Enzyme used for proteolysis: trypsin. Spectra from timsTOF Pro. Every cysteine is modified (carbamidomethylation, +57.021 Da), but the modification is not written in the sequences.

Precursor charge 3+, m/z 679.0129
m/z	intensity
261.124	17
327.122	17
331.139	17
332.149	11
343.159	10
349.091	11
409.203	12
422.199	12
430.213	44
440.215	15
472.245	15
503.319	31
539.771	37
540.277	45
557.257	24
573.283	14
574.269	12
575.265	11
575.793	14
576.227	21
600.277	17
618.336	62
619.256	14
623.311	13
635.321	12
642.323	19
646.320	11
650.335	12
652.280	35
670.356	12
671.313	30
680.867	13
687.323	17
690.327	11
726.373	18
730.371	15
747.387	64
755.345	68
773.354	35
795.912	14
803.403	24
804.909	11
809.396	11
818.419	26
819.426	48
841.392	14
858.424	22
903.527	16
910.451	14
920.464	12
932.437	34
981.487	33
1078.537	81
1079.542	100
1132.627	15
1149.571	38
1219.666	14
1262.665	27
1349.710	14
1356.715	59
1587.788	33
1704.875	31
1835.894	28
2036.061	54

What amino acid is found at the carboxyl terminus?
Lysine (K)

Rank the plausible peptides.
1) AQMVQQSLAPYAEDLKDK [firm, 99%]

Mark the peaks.
1079.542 y9 M+1
1078.537 y9
755.345 b7-H2O
747.387 y6
618.336 y5
540.277 y9 2+ M+1
430.213 b4
1149.571 y10
539.771 y9 2+
773.354 b7
981.487 y8
1587.788 y14-H2O
503.319 y4
1704.875 y15
1835.894 y16
1262.665 y11
818.419 y7
803.403 y14 2+
576.227 int. PYAED
261.124 int. PY
331.139 b3
730.371 y6-NH3
1349.710 y12
623.311 y11-NH3 2+

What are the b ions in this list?
b3, b4 and b7.

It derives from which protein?
Apolipoprotein A-IV (LOC110510198, A0A8C7M2P1, Oncorhynchus mykiss), residues 226 to 243 (shared; other genes: 4).

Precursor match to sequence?
The calculated m/z is 679.0103, so the error is +3.8 ppm.